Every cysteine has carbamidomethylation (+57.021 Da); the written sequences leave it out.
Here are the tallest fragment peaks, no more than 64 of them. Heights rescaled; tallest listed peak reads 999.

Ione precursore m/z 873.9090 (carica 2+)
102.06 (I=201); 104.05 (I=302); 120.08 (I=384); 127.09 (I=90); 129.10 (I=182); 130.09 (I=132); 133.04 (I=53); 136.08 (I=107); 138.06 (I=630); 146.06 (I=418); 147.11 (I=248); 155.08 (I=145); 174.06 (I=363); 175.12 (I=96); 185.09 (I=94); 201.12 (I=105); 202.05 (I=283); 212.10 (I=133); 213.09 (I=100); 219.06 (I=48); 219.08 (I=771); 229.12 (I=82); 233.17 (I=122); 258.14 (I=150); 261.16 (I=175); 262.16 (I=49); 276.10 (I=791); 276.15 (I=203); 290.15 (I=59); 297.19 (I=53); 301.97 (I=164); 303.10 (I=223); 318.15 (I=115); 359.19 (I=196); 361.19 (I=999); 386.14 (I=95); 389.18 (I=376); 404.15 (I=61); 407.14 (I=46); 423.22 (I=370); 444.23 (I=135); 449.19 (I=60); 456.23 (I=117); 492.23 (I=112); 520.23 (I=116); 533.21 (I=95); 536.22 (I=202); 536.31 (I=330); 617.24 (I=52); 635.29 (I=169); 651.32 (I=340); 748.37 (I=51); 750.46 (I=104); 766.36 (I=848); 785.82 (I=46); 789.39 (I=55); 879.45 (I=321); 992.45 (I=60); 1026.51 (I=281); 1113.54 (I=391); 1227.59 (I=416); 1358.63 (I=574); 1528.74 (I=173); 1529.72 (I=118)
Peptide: AM[Oxidation]GIMNSFIN[Deamidated]DIFEK
Estimated confidence: firm, 99%
Runners-up: -
Modifications: oxidation on M2 and deamidation on N10 | Chemical formula: C77H119N17O25S2 | Calculated mass: 1745.8004 Da | Intensity explained: 68% | Stretches of unproven order: A1-M2, N10-D11
What each peak is: 102.06 (Imm-E), 104.05 (Imm-M), 120.08 (Imm-F), 129.10 (y1-H2O), 130.09 (y1-NH3), 147.11 (y1), 155.08 (b2-CH4SO), 201.12 (int. IN[Deamidated]-CO), 212.10 (b3-CH4SO), 219.08 (b2), 229.12 (int. IN[Deamidated]), 233.17 (int. FI-CO), 258.14 (y2-H2O), 261.16 (int. FI), 276.10 (b3), 276.15 (y2), 318.15 (int. M[Oxidation]GI), 361.19 (a4), 389.18 (b4), 423.22 (y3), 449.19 (int. M[Oxidation]GIM), 456.23 (b5-CH4SO), 492.23 (a5), 520.23 (b5), 536.31 (y4), 617.24 (b6-NH3), 766.36 (y6), 879.45 (y7), 1026.51 (y8), 1113.54 (y9), 1227.59 (y10), 1358.63 (y11), 1528.74 (y13)

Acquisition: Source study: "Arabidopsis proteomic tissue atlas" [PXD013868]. This one is from Arabidopsis thaliana. Recorded for this sample: strain: Columbia-0; genotype: wild type. Proteolysis: trypsin. Precursors were fragmented using HCD; instrument: Q Exactive HF.